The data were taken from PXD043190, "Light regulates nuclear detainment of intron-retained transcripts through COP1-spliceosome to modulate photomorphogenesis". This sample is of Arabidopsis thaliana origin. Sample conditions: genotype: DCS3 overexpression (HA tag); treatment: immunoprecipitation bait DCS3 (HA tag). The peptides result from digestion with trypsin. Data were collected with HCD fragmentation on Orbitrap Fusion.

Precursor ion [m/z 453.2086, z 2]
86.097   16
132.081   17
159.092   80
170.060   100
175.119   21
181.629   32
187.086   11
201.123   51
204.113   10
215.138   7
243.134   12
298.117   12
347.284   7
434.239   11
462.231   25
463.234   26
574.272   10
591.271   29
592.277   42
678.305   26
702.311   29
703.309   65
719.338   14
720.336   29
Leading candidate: WQESAER (98%)
Theoretical neutral mass: 904.4039 Da
Matched intensity: 31%
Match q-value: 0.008
Measured neutral mass: 904.403 Da
Labelled peaks: imm(W) = 159.092, y5 = 591.271, y6-17 = 702.311, y4 = 462.231, y1 = 175.119, y6 = 719.338, b2-17 = 298.117